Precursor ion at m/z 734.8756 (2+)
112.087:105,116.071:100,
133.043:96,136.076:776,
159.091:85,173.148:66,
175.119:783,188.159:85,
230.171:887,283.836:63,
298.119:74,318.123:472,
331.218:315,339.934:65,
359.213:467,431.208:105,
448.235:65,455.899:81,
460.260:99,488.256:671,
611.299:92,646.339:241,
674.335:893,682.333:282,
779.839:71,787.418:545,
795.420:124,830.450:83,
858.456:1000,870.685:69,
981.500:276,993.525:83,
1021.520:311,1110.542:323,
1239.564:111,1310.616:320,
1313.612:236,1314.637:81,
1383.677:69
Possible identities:
  (tmt)-EEWIAYIC(cam)R | 0.99
Modified residues: a TMT 6/10/11-plex tag on the N-terminus and carbamidomethylation on C8
Theoretical neutral mass: 1467.7383 Da
Precursor mass error: -1.1 ppm
Intensity explained: 85%
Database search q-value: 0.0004
Protein: TRAF2 and NCK-interacting protein kinase (TNIK, Q9UKE5)
Position in protein: 127-135
Species: Homo sapiens
Fragment ions:
112.087:105 [imm. R-NH3],116.071:100 [?],
133.043:96 [imm. C(cam)],136.076:776 [imm. Y],
159.091:85 [imm. W],173.148:66 [?],
175.119:783 [y1],188.159:85 [?],
230.171:887 [cleaved tag],283.836:63 [?],
298.119:74 [?],318.123:472 [y2-NH3],
331.218:315 [a1],339.934:65 [?],
359.213:467 [b1],431.208:105 [y3-NH3],
448.235:65 [y3],455.899:81 [?],
460.260:99 [a2],488.256:671 [b2],
611.299:92 [y4],646.339:241 [a3],
674.335:893 [b3],682.333:282 [y5],
779.839:71 [?],787.418:545 [b4],
795.420:124 [y6],830.450:83 [?],
858.456:1000 [b5],870.685:69 [?],
981.500:276 [y7],993.525:83 [a6],
1021.520:311 [b6],1110.542:323 [y8],
1239.564:111 [?],1310.616:320 [?],
1313.612:236 [?],1314.637:81 [?],
1383.677:69 [?]

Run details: The material is from Homo sapiens. Conditions of this sample: material: lysate mix of HEK293, K-562, HepG2 cells and placenta; method: kinobeads pull-down, TMT labelled. Enzymatic digestion was performed using trypsin.